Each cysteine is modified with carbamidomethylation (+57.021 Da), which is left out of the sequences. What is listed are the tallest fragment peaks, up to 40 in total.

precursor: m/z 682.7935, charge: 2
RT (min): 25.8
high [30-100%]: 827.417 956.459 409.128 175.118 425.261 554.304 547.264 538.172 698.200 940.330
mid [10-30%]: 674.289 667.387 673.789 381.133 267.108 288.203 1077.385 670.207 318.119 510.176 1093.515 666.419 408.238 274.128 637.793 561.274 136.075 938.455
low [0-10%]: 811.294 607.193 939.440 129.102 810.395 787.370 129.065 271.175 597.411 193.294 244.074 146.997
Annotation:
- y1 +R, 175.12
- y2 +I, 288.20
- y3 +H, 425.26
- y4 +E, 554.30
- y5 +I, 667.39
- y6 +C, 827.42
- y7 +E, 956.46
- y8 +H, 1093.52
- y8^2, 547.26
- b3 +(pyro)-QCH, 409.13
- b4 +E, 538.17
- b5 +C, 698.20
- b7 +IE, 940.33
- b8 +H, 1077.39
- y2-NH3, 271.18
- y3-NH3, 408.24
- y6-NH3, 810.40
- y7-H2O, 938.46
- y7-NH3, 939.44
- a2, 244.07
- a3, 381.13
- a4, 510.18
- a5, 670.21
- parent-H2O^2, 673.79
- int(HE), 267.11
- parent-H2O^2 iso1, 674.29
Putative peptide: (pyro)-QCHECIEHIR (99%)
PTMs: cyclisation to pyroglutamate on the N-terminus
Elemental formula: C55H85N19O18S2
Calculated monoisotopic mass: 1363.5761 Da
Intensity explained: 86%
Cleavages seen: 8 of 9
Protein: Probable serine carboxypeptidase CPVL (CPVL, Q9H3G5)
Location: 270-279
Organism: Homo sapiens
Neutral mass: 1363.572 Da
Order not fixed by the main ion series: Q1-C2

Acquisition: Species of origin: Homo sapiens. Sample conditions: material: retinal pigment epithelium, organelle-enriched fraction; clinical group: early AMD (Minnesota Grading System stage 2). The protease used was trypsin. Spectra from Orbitrap Fusion Lumos.